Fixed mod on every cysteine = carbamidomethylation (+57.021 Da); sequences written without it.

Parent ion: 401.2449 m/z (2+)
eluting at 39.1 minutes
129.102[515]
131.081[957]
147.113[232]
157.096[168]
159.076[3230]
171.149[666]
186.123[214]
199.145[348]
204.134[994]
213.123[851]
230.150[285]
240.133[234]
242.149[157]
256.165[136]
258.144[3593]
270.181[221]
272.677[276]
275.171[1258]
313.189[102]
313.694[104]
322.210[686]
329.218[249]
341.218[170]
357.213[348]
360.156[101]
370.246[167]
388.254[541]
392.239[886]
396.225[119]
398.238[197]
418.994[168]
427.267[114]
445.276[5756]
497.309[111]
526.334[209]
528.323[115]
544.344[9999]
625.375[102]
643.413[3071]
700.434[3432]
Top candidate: TGVVGLAGK
Posterior probability: 99%
Modifications: none | Molecular formula: C35H64N10O11 | Theoretical neutral mass: 800.4756 Da | Precursor error: -0.4 ppm | Share of listed intensity explained: 95% | Bonds covered: 8 of 8 | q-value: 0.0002 | Protein's organism: Schizosaccharomyces pombe | Order taken from the database: none
Peak assignments: 147.11 is y1 | 204.13 is y2 | 275.17 is y3 | 388.25 is y4 | 445.28 is y5 | 544.34 is y6 | 272.68 is y6++ | 643.41 is y7 | 322.21 is y7++ | 700.43 is y8 | 159.08 is b2 | 258.14 is b3 | 357.21 is b4 | 129.10 is y1-H2O | 186.12 is y2-H2O | 370.25 is y4-H2O | 313.69 is y7-NH3++ | 240.13 is b3-H2O | 396.23 is b5-H2O | 131.08 is a2 | 230.15 is a3 | 329.22 is a4 | 392.24 is precursor-H2O++ | 157.10 is internal-GV | 171.15 is internal-VV-CO | 199.15 is internal-VV | 242.15 is internal-GLA | 256.17 is internal-GVV | 270.18 is internal-VGL | 313.19 is internal-GVVG | 341.22 is internal-VGLA

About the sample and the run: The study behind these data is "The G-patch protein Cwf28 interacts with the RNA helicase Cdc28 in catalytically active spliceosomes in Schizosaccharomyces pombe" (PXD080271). The biological source of the sample is Schizosaccharomyces pombe. Tandem affinity purification of Cwf28-TAP complexes; DTT reduction, iodoacetamide alkylation, overnight trypsin digestion, C18 microtip cleanup; nanoLC C18 60-min gradient on Orbitrap Elite, DDA Top15 HCD; technical duplicates; MaxQuant iBAQ. Recorded for this sample: strain: h- cwf28-TAP::KanMX4; genotype: Cwf28 C-terminally TAP-tagged; material: tandem affinity purification eluate from cells; treatment: bait: Cwf28-TAP; medium: YE + 5S, 32 °C; extract: tandem affinity purification, tryptic digest. Digested with trypsin. Mass spectrometer: LTQ Orbitrap Elite. Fragmentation method: HCD.